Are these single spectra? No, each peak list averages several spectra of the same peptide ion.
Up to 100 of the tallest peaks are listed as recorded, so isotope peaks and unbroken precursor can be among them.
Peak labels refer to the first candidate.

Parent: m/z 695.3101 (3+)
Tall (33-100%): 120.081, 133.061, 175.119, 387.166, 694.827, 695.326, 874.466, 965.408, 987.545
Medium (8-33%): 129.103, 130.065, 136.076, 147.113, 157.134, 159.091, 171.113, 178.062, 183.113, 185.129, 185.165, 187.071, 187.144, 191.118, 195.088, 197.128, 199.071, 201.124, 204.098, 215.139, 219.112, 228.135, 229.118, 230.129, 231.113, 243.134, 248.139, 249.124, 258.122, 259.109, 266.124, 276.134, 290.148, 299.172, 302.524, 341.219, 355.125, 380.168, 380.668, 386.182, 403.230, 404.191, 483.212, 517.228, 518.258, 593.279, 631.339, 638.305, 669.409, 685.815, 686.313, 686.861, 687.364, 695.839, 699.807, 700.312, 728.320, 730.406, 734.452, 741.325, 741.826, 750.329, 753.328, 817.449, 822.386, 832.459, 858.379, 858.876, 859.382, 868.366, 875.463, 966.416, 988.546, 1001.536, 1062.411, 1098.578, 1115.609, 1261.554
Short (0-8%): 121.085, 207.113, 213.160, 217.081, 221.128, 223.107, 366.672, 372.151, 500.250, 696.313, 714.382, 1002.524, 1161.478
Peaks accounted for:
133.061  y1
204.098  y2
195.088  b2
266.124  b3
380.168  b4
517.228  b5
1261.554  b11
699.807  b12^2
750.329  b13^2
187.071  y2-NH3
372.151  b7-NH3^2
741.325  b13-H2O^2
858.379  b15-H2O^2
386.182  internal HTF
120.081  F immonium
159.091  W immonium
121.085  F immonium iso1
700.312  b12^2 iso1
741.826  b13-H2O^2 iso1
858.876  b15-H2O^2 iso1
859.382  b15-H2O^2 iso2
Likeliest peptide: GHANHGWLDSWHTFSFAN
Probability: 99%
Modified residues: none; Bonds covered: 9 of 17; Protein: Quercetin 2,3-dioxygenase (yhhW, P46852); Location: 11-28; Organism: Escherichia coli; Residues whose order the peaks leave open: G1-H2, G6-W11, F14-F16

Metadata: Sample organism: Escherichia coli. Fragmentation technique: HCD.